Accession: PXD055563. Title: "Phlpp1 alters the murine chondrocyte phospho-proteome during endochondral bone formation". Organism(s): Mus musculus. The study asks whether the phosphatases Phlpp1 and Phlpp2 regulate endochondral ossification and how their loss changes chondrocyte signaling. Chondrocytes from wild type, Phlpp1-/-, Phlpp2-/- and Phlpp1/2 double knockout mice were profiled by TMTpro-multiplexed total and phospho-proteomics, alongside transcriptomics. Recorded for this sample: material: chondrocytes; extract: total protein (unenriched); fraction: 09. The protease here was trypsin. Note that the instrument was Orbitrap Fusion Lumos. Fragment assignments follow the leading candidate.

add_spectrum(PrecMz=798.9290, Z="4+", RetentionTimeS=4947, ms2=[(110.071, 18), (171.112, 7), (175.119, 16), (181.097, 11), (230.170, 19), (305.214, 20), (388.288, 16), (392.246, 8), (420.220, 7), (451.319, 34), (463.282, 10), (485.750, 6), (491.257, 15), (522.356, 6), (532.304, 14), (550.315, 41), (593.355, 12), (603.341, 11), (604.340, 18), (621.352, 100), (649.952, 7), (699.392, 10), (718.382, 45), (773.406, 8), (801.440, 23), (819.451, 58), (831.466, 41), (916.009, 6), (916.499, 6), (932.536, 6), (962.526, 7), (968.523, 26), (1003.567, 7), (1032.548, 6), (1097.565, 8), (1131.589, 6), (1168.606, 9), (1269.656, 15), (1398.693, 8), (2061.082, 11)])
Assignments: y1 = 175.119 | y4 = 420.220 | y5 = 491.257 | y6 = 604.340 | y7 = 718.382 | y8 = 831.466 | y9 = 968.523 | y10 = 1097.565 | y11 = 1168.606 | y12 = 1269.656 | y13 = 1398.693 | y14^2+ = 916.009 | y16 = 2061.082 | b1 = 392.246 | b2 = 463.282 | b3 = 550.315 | b4 = 621.352 | b6 = 819.451 | b7 = 932.536 | b8 = 1003.567 | b13^2+ = 962.526 | b3-H2O = 532.304 | b4-H2O = 603.341 | b6-H2O = 801.440 | a4 = 593.355 | Imm-H = 110.071 | cleaved tag = 305.214
Likeliest peptide: [+304.2071]-SASAPTLAETEK[+304.2071]ETAEHLNLAGTSR [almost certain, 99%]
PTMs: a TMTpro tag on the N-terminus and a TMTpro tag on K12; Theoretical neutral mass: 3191.6919 Da; Precursor error: -1.6 ppm; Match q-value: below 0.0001; Source protein: PTPRF interacting protein, binding protein 1 (liprin beta 1) (Ppfibp1, F6YZ95); Position in protein: 97-121; Taxon: Mus musculus